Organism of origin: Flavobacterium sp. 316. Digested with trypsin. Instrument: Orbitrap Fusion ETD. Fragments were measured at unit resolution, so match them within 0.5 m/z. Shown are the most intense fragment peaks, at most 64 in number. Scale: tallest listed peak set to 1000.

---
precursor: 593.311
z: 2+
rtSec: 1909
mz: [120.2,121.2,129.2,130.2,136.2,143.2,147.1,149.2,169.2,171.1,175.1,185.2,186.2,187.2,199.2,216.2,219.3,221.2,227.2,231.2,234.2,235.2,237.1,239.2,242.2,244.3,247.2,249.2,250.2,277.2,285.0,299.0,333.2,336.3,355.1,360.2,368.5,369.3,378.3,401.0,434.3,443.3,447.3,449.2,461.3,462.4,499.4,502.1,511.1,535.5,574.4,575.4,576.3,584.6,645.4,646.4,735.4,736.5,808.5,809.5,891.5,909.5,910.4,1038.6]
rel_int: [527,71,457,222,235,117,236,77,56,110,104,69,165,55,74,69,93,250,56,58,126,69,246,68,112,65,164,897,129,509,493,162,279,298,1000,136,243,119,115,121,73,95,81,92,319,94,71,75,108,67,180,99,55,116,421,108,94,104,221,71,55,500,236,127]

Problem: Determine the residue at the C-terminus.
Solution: Lysine (K)

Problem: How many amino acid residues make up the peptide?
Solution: 10 residues long.

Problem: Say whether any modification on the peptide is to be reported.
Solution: No reportable modification.

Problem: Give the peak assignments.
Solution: 147.1 = y1 +K | 333.2 = y3 +GE | 461.3 = y4 +K | 574.4 = y5 +I | 645.4 = y6 +A | 808.5 = y7 +Y | 909.5 = y8 +T | 1038.6 = y9 +E | 277.2 = b2 +FE | 378.3 = b3 +T | 129.2 = y1-H2O | 443.3 = y4-H2O | 891.5 = y8-H2O | 360.2 = b3-H2O | 249.2 = a2 | 136.2 = imm(Y) | 462.4 = y4 iso1 | 646.4 = y6 iso1 | 809.5 = y7 iso1

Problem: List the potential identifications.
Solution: FETYAIKGEK (confidence 99%)